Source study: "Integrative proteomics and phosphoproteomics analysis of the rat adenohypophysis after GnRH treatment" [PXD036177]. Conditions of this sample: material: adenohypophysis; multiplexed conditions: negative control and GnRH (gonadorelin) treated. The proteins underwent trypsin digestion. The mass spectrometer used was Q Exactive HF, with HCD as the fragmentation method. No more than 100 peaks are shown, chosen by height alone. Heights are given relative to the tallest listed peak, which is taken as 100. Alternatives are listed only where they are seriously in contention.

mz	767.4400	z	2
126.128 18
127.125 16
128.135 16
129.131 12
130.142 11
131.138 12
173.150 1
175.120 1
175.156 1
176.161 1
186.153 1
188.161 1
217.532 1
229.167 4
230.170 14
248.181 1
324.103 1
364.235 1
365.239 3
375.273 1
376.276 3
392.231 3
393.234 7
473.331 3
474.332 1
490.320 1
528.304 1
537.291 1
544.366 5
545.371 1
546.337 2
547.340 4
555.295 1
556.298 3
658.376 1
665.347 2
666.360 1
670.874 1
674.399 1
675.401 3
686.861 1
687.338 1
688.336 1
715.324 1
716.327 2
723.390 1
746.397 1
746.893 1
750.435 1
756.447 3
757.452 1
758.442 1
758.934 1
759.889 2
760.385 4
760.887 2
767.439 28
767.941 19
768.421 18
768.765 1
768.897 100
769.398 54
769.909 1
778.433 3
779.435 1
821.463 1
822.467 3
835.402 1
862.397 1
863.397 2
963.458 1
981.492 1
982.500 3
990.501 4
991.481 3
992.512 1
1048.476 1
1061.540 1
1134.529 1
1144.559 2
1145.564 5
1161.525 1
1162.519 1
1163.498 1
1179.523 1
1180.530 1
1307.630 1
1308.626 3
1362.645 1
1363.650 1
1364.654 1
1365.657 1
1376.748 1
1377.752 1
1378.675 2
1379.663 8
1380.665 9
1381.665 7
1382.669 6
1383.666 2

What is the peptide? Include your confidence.
#1 (tmt)-YGSGALPDAPK(tmt), probability 99%

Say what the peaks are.
376.28 y1 +K(tmt); 473.33 y2 +P; 544.37 y3 +A; 756.45 y5 +PD; 393.23 b1 +(tmt)-Y; 537.29 b3 +GS; 665.35 b5 +GA; 778.43 b6 +L; 990.50 b8 +PD; 1061.54 b9 +A; 365.24 a1; 750.44 a6; 758.44 precursor-H2O 2+; 758.93 precursor-NH3 2+; 767.44 precursor 2+; 230.17 tag ion; 126.13 reporter ion; 127.13 reporter ion; 128.14 reporter ion; 129.13 reporter ion; 130.14 reporter ion; 131.14 reporter ion; 474.33 y2 M+1; 545.37 y3 M+1; 757.45 y5 M+1; 767.94 precursor 2+ M+1; 779.44 b6 M+1

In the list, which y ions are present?
y1, y2, y3 and y5.

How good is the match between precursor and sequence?
That is an error of +3.3 ppm, since the calculated m/z is 767.4375.

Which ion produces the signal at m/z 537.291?
m/z 537.291 is due to b3, that is, the first 3 residues (YGS), charge 1+.

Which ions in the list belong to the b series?
b1, b3, b5, b6, b8 and b9.